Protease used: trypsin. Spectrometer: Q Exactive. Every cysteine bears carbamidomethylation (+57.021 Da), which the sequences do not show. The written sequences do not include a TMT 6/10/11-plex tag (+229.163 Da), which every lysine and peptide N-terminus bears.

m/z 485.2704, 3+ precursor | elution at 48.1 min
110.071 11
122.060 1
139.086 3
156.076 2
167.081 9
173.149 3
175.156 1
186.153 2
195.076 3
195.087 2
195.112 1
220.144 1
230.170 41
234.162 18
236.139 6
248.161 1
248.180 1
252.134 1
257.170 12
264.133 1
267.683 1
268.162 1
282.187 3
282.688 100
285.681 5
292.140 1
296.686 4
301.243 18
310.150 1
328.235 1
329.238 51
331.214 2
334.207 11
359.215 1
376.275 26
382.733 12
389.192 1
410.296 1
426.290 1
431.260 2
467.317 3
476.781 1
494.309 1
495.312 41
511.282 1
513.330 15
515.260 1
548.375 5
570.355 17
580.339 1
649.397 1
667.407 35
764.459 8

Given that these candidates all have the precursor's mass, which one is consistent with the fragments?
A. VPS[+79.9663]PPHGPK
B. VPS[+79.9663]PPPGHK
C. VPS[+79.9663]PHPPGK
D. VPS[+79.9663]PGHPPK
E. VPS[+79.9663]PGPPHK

B: VPS[+79.9663]PPPGHK. b and y ions with a match: 8 for A, 12 for B, 6 for C, 6 for D and 8 for E.

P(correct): 0.99
Fragment ions: imm. H 110.071, int. GH 195.087, int. PP 195.112, whole tag 230.170, int. PPG 252.134, y2++ 257.170, y3++ 285.681, int. PGH 292.140, a1+ 301.243, b1+ 329.238, y4++ 334.207, y1+ 376.275, y5++ 382.733, int. PPGH 389.192, b2+ 426.290, y6++ 431.260, b3-H3PO4+ 495.312, y2+ 513.330, y3+ 570.355, y4-H2O+ 649.397, y4+ 667.407, y5+ 764.459